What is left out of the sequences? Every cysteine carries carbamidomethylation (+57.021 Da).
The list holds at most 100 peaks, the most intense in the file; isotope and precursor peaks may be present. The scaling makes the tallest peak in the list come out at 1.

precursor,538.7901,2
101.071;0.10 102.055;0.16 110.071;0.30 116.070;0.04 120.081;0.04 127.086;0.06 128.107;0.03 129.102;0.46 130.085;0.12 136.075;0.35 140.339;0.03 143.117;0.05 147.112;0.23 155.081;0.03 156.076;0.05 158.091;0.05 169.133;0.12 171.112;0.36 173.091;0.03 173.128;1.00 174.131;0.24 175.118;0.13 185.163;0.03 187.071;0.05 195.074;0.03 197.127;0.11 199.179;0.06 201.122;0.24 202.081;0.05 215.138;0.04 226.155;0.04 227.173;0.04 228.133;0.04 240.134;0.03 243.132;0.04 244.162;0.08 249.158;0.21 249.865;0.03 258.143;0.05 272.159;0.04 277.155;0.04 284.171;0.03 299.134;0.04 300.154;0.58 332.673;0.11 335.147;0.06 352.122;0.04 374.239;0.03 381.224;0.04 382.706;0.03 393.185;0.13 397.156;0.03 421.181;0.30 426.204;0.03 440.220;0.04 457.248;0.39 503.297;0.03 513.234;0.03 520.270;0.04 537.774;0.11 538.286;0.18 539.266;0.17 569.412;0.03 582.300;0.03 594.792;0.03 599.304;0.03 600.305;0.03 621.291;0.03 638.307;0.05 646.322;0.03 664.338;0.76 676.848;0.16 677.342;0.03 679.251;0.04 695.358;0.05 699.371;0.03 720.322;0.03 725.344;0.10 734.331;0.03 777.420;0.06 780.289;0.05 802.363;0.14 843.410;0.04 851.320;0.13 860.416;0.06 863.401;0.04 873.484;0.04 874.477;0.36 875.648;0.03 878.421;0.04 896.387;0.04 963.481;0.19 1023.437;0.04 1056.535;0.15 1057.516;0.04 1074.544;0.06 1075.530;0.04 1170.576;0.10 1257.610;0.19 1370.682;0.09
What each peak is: 147.112 y1+ +K, 244.162 y2+ +P, 381.224 y3+ +H, 664.338 y6+ +PAD, 332.673 y6++, 777.420 y7+ +L, 963.481 y9+ +GE, 171.112 b2+ +LG, 300.154 b3+ +E, 129.102 y1-H2O+, 130.085 y1-NH3+, 226.155 y2-H2O+, 646.322 y6-H2O+, 143.117 a2+, 272.159 a3+, 421.181 internal-PADH, 102.055 immonium E, 110.071 immonium H
Best hit: LGELPADHPK
Probability: 0.99
Close rivals: none
Modified residues: none | Chemical formula: C48H77N13O15 | Calculated monoisotopic mass: 1075.5662 Da | Error: -0.5 ppm | Share of listed intensity explained: 35% | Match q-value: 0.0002 | From protein: Serine/threonine-protein kinase N1 (PKN1, Q16512) | Residues: 275-284 | Organism: Homo sapiens | Stretches of unproven order: P5-D7

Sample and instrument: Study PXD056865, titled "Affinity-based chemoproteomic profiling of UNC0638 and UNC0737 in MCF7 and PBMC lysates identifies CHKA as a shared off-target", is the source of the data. The sample comes from Homo sapiens. Recorded for this sample: strain: peripheral blood mononuclear cells; material: whole cell lysate; extract: affinity pull-down on immobilised UNC0965 (biotinylated UNC0638). Digestion: trypsin. Analysis was carried out on Q Exactive. Fragment m/z values are singly charged equivalents where a charge could be assigned, and as recorded otherwise.